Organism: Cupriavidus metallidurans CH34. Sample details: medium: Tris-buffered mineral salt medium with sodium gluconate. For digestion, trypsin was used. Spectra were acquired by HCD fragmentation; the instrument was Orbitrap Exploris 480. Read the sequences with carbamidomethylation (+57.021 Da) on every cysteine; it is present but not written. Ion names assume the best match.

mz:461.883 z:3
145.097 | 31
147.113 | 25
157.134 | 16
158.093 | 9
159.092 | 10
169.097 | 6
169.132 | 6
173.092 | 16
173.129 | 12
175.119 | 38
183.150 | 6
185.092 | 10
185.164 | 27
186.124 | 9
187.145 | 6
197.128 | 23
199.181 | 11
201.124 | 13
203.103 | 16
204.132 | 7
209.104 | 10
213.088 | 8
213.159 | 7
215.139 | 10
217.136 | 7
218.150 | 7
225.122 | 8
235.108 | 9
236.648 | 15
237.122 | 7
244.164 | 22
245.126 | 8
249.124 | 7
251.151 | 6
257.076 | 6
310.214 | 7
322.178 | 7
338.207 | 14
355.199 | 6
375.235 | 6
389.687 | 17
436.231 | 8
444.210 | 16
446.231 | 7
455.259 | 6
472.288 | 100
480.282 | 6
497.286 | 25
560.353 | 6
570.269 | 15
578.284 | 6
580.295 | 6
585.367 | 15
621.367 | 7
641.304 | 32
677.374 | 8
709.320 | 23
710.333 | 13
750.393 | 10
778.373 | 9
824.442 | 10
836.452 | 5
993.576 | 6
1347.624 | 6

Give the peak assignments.
| m/z | ion |
|---|---|
| 158.09 | y1-NH3 |
| 175.12 | y1 |
| 203.10 | a2 |
| 213.09 | b2-H2O |
| 389.69 | y6^2+ |
| 446.23 | y7^2+ |
| 570.27 | y4 |
| 641.30 | y5 |
| 778.37 | y6 |

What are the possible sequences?
1. TEFDLHAYMTR 99%

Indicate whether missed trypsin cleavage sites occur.
No missed sites.

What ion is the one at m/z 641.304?
The peak at m/z 641.304 is y5: the last 5 residues (AYMTR), charge 1+.

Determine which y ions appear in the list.
y1, y4, y5, y6 and y7.

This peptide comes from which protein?
Gamma-glutamyl phosphate reductase (proA, Q1LJ33), residues 2 to 12.